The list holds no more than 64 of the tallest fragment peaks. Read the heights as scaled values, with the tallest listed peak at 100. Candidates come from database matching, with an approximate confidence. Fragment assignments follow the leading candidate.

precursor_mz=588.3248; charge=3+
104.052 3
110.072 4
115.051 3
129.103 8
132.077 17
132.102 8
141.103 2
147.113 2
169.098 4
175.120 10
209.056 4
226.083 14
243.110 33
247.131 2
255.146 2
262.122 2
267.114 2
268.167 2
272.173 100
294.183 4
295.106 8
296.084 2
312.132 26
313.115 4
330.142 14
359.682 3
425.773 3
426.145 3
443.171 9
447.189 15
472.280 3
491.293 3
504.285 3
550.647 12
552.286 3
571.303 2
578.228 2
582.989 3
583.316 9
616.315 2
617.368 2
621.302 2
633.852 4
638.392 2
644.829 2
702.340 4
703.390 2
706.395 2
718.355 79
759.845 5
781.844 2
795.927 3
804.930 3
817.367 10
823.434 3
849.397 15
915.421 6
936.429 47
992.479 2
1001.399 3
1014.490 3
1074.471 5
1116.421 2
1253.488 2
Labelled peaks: {"175.120": "y1+", "491.293": "y4+", "823.434": "y15-H2O++", "169.098": "b2-H2O+", "638.392": "b6-H2O+"}
Peptide: VSKIEVIDSDSVTSKR (60%)
Observed mass: 1761.953 Da

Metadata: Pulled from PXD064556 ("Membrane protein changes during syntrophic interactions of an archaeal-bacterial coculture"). Species listed for the study: Nitratidesulfovibrio vulgaris str. Hildenborough and Methanococcus maripaludis S2. Stationary-phase cells pelleted, washed, sonicated in Tris; 100 µg protein reduced, alkylated and trypsin-digested by protein aggregation capture; peptides analysed by EASY nanoLC1000 with Orbitrap Exploris 480 MS/MS, label-free. Sample conditions: material: whole cells; medium: CCMA medium, anaerobic, 37 °C; time: stationary phase. Proteins were proteolysed with trypsin. Run on Orbitrap Exploris 480, fragmented with HCD.